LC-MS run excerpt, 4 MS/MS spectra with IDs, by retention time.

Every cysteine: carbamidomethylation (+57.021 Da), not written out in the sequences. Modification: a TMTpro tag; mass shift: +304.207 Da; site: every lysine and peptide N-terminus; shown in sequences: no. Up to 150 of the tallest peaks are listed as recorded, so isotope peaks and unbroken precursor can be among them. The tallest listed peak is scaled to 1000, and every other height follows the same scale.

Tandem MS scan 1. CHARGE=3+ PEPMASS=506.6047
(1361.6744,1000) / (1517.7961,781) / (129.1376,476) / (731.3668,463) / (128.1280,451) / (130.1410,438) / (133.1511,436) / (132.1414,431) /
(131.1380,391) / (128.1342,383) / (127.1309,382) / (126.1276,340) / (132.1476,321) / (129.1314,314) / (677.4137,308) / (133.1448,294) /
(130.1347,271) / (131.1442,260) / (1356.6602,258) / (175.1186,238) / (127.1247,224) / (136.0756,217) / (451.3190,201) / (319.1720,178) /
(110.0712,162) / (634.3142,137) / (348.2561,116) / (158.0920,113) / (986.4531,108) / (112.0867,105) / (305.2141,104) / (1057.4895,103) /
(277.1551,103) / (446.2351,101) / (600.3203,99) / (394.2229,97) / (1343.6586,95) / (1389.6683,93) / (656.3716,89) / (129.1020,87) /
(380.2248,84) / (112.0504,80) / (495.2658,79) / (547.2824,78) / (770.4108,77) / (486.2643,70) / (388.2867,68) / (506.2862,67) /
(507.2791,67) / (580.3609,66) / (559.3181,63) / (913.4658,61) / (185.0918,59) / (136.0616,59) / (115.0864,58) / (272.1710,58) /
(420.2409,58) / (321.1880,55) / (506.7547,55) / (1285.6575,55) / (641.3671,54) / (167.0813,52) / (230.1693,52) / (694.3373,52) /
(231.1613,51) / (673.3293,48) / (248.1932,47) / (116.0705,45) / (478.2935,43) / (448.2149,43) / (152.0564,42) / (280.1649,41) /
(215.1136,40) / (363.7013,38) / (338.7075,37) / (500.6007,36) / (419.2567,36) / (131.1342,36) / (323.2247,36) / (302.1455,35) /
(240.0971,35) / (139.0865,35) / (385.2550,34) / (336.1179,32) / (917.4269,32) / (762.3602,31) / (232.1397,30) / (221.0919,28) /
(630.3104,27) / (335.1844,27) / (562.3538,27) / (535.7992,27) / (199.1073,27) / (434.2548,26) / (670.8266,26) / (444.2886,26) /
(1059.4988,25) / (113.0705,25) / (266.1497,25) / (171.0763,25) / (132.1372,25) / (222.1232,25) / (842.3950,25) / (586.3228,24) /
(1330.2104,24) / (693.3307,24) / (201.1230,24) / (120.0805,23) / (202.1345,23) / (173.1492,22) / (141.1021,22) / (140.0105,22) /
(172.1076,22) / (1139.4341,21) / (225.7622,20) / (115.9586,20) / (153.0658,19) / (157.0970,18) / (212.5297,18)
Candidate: RAS[Dehydrated]GEPSVESGR [very likely, 85%]; or RASGE[Dehydrated]PSVESGR [long shot, 5%]
Modifications: dehydration on S3 | Mass error: +0.3 ppm | Intensity explained: 62%
Interpreted peaks for the leading candidate: 112.0867: R-NH3 immonium, 126.1276: reporter, 127.1247: reporter, 127.1309: reporter, 128.1280: reporter, 128.1342: reporter, 129.1314: reporter, 129.1376: reporter, 130.1347: reporter, 130.1410: reporter, 131.1342: reporter, 131.1380: reporter, 131.1442: reporter, 132.1372: reporter, 132.1414: reporter, 132.1476: reporter, 133.1448: reporter, 133.1511: reporter, 158.0920: y1-NH3, 175.1186: y1, 215.1136: y2-NH3, 231.1613: b1²⁺, 232.1397: y2, 302.1455: y3-NH3, 305.2141: intact tag, 319.1720: y3, 321.1880: b4-NH3²⁺, 394.2229: b5²⁺, 448.2149: y4, 486.2643: b7²⁺, 500.6007: parent-H2O³⁺, 535.7992: b8²⁺, 547.2824: y5, 600.3203: b9²⁺, 634.3142: y6, 641.3671: b4-NH3, 731.3668: y7, 770.4108: b5-NH3, 842.3950: y8-H2O, 917.4269: y9, 986.4531: y10, 1057.4895: y11, 1517.7961: parent

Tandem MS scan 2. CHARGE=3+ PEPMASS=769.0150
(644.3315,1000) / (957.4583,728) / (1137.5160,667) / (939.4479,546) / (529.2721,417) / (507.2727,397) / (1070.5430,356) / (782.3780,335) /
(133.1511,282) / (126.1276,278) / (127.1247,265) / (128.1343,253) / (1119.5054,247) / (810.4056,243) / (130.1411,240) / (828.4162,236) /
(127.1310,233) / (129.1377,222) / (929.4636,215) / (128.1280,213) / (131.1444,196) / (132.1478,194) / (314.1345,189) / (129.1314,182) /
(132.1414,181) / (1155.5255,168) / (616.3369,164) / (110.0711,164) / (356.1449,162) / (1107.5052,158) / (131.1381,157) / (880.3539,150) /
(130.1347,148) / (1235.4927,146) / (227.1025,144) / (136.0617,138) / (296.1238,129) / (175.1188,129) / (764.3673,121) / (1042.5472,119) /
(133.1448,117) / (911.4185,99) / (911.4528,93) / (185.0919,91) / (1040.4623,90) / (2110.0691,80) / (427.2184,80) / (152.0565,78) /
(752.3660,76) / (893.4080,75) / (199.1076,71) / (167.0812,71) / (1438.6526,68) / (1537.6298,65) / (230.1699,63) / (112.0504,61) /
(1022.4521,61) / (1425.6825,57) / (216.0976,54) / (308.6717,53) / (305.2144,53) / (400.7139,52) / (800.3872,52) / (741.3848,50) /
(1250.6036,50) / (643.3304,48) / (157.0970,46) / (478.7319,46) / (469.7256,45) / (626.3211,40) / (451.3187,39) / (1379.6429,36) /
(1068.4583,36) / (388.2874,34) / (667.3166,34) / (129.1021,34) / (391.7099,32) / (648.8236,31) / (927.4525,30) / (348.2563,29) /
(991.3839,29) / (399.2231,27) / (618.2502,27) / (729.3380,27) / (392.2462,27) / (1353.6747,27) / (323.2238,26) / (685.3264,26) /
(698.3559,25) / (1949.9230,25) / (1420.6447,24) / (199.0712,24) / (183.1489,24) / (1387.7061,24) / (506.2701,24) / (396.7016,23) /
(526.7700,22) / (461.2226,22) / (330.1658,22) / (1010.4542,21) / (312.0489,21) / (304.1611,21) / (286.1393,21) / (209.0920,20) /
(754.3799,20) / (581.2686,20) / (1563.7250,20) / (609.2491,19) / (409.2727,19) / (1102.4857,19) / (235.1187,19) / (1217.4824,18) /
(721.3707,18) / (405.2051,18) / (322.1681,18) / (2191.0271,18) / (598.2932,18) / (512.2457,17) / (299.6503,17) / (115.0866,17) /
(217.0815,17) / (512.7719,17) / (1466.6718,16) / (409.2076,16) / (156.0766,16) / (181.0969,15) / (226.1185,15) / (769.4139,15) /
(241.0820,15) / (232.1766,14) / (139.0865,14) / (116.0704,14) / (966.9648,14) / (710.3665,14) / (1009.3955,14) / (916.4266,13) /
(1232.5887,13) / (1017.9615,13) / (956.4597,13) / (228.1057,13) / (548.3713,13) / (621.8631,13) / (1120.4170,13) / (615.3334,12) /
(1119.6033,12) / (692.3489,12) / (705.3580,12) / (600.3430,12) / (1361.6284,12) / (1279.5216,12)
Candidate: SDHPSELPEEPSS[Phospho]PQER [very likely, 90%]; or SDHPSELPEEPS[Phospho]SPQER [long shot, 10%]
Modifications: phosphorylation on S13 | Mass error: -0.0 ppm | Intensity explained: 78%
Interpreted peaks for the leading candidate: 110.0711: H immonium, 126.1276: reporter, 127.1247: reporter, 127.1310: reporter, 128.1280: reporter, 128.1343: reporter, 129.1314: reporter, 129.1377: reporter, 130.1347: reporter, 130.1411: reporter, 131.1381: reporter, 131.1444: reporter, 132.1414: reporter, 132.1478: reporter, 133.1448: reporter, 133.1511: reporter, 157.0970: internal PS-CO, 167.0812: internal PS-H2O, 175.1188: y1, 185.0919: internal PS, 199.0712: internal SE-H2O, 199.1076: internal PE-CO, 209.0920: internal PE-H2O, 217.0815: internal SE, 226.1185: internal PQ, 227.1025: internal PE, 228.1057: internal PE iso1, 235.1187: internal HP, 296.1238: internal PSE-H2O, 299.6503: y5-H3PO4²⁺, 304.1611: y2, 305.2144: intact tag, 314.1345: internal PSE, 330.1658: internal SEL, 356.1449: internal PEE, 392.2462: b1, 427.2184: internal PSEL, 507.2727: b2, 512.2457: y4-NH3, 526.7700: b7-H2O²⁺, 529.2721: y4, 598.2932: y5-H3PO4, 609.2491: y10-H2O²⁺, 616.3369: a3, 618.2502: y10²⁺, 626.3211: b3-H2O, 644.3315: b3, 648.8236: b9²⁺, 685.3264: y6-H3PO4, 741.3848: b4, 782.3780: y7-H3PO4, 810.4056: b5-H2O, 828.4162: b5, 880.3539: y7, 911.4185: y8-H3PO4, 929.4636: a6, 939.4479: b6-H2O, 957.4583: b6, 991.3839: y8-H2O, 1009.3955: y8, 1040.4623: y9-H3PO4, 1042.5472: a7, 1070.5430: b7, 1137.5160: y10-H3PO4, 1217.4824: y10-H2O, 1235.4927: y10, 1250.6036: y11-H3PO4, 1379.6429: y12-H3PO4, 1425.6825: b10, 1466.6718: y13-H3PO4, 1563.7250: y14-H3PO4

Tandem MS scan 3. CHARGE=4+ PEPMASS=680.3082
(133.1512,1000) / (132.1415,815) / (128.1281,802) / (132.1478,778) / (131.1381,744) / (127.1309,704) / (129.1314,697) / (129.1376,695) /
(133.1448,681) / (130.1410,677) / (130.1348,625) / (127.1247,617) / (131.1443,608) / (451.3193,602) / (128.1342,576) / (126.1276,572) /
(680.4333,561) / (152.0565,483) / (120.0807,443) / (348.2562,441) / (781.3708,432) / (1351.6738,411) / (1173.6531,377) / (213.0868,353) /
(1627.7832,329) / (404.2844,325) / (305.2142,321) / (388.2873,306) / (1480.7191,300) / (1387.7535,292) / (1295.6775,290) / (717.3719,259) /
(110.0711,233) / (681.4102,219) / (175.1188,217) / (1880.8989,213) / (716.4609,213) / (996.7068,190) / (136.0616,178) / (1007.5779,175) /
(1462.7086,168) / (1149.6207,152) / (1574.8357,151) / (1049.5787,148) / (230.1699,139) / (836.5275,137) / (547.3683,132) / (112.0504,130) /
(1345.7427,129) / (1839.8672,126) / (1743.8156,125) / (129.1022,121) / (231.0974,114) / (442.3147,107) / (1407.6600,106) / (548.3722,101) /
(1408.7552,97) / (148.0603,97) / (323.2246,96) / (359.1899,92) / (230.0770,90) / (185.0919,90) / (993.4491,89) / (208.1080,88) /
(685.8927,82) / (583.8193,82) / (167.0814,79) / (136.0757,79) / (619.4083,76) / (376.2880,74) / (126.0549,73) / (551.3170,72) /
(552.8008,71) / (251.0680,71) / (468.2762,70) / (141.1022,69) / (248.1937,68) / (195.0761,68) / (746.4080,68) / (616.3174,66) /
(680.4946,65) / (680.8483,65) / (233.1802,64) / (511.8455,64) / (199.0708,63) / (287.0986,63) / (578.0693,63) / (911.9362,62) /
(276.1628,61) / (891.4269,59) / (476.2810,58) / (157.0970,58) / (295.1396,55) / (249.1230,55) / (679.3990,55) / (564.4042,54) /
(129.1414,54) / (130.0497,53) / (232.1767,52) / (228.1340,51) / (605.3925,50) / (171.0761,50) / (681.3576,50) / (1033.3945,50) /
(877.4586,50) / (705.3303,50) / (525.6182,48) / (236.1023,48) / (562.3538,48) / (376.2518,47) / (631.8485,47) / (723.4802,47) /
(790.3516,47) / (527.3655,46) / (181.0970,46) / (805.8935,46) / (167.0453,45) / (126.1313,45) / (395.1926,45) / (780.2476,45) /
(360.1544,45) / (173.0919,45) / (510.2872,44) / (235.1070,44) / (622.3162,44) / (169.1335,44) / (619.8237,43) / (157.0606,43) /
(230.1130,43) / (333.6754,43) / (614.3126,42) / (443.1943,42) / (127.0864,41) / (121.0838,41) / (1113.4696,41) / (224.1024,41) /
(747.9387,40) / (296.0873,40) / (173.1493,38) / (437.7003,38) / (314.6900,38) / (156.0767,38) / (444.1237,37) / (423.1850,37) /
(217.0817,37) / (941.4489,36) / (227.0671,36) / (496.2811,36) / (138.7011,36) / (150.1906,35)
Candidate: VM[Oxidation]DDPDFESDES[Phospho]DTQKR [very likely, 85%]; or VM[Oxidation]DDPDFES[Phospho]DESDTQKR [long shot, 15%]
Modifications: oxidation on M2 and phosphorylation on S12 | Mass error: +0.5 ppm | Intensity explained: 56%
Interpreted peaks for the leading candidate: 120.0807: F immonium, 121.0838: F immonium iso1, 126.1276: reporter, 126.1313: reporter, 127.1247: reporter, 127.1309: reporter, 128.1281: reporter, 128.1342: reporter, 129.1314: reporter, 129.1376: reporter, 129.1414: reporter, 130.1348: reporter, 130.1410: reporter, 131.1381: reporter, 131.1443: reporter, 132.1415: reporter, 132.1478: reporter, 133.1448: reporter, 133.1512: reporter, 175.1188: y1, 305.2142: intact tag, 360.1544: internal PDF, 376.2880: a1, 404.2844: b1, 476.2810: y5²⁺, 551.3170: b2, 717.3719: b4-CH4SO, 781.3708: b4, 836.5275: y4, 993.4491: b6, 1149.6207: y7-H3PO4, 1351.6738: y9-H3PO4, 1480.7191: y10-H3PO4, 1627.7832: y11-H3PO4, 1839.8672: y13-H3PO4

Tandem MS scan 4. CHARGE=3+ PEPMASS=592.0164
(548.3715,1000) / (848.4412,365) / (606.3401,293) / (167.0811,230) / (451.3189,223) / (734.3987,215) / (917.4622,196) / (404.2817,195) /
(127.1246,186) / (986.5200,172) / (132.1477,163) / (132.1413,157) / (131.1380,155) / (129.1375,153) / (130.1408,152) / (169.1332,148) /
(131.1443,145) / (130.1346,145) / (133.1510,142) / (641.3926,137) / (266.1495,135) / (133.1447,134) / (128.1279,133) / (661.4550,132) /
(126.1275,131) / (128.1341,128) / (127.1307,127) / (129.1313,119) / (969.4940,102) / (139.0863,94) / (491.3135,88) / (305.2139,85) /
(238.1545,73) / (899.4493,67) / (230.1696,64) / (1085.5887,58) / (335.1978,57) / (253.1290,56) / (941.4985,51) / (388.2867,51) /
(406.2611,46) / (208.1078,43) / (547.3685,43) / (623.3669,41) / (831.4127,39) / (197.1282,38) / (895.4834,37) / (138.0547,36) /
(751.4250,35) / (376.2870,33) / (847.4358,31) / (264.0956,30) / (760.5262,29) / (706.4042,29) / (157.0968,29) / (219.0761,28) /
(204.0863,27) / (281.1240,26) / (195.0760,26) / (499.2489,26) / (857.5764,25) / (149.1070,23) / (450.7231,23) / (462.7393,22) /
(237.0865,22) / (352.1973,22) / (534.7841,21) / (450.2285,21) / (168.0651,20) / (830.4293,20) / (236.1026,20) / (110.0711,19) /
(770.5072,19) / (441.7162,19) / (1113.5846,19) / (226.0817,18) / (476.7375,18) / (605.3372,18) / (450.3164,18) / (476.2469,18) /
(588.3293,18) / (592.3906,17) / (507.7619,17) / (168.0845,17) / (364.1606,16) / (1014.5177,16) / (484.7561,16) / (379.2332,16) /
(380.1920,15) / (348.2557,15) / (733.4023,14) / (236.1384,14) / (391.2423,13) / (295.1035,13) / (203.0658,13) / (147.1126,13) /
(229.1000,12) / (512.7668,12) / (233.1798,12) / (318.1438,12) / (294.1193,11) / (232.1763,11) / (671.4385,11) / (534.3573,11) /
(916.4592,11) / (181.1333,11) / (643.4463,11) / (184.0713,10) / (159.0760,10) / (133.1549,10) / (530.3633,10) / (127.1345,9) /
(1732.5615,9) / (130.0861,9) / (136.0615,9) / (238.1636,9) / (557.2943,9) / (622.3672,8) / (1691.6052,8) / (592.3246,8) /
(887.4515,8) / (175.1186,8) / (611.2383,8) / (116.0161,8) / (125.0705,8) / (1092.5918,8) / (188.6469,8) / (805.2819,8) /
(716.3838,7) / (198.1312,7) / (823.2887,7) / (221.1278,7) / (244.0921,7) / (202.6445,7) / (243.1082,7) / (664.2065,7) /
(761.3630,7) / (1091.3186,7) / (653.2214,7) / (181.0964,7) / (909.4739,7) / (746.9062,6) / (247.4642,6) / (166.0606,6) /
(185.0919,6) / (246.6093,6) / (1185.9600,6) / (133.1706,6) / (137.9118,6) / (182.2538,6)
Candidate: VSDQNS[Dehydrated]PVLPK [very likely, 90%]
Modifications: dehydration on S6 | Mass error: -0.5 ppm | Intensity explained: 77%
Interpreted peaks: 126.1275: reporter, 127.1246: reporter, 127.1307: reporter, 127.1345: reporter, 128.1279: reporter, 128.1341: reporter, 129.1313: reporter, 129.1375: reporter, 130.1346: reporter, 130.1408: reporter, 131.1380: reporter, 131.1443: reporter, 132.1413: reporter, 132.1477: reporter, 133.1447: reporter, 133.1510: reporter, 133.1549: reporter, 139.0863: internal S[Dehydrated]P-CO, 166.0606: internal NS[Dehydrated]-H2O, 167.0811: internal S[Dehydrated]P, 168.0845: internal S[Dehydrated]P iso1, 169.1332: internal PV-CO, 184.0713: internal NS[Dehydrated], 197.1282: internal PV, 198.1312: internal PV iso1, 203.0658: internal SD, 243.1082: internal QN, 244.0921: internal DQ, 266.1495: internal S[Dehydrated]PV, 281.1240: internal NS[Dehydrated]P, 305.2139: intact tag, 376.2870: a1, 379.2332: internal S[Dehydrated]PVL, 380.1920: internal NS[Dehydrated]PV, 404.2817: b1, 451.3189: y1, 491.3135: b2, 530.3633: y2-H2O, 548.3715: y2, 588.3293: b3-H2O, 606.3401: b3, 643.4463: y3-H2O, 661.4550: y3, 706.4042: a4, 716.3838: b4-H2O, 734.3987: b4, 760.5262: y4, 830.4293: b5-H2O, 831.4127: b5-NH3, 848.4412: b5, 857.5764: y5, 899.4493: b6-H2O, 917.4622: b6, 986.5200: a7, 1014.5177: b7, 1085.5887: a8, 1113.5846: b8

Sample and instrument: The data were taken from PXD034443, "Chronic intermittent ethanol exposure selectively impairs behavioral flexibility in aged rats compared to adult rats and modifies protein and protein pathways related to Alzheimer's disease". The sample was taken from Rattus norvegicus. Digestion: trypsin. Instrument used: Q Exactive HF.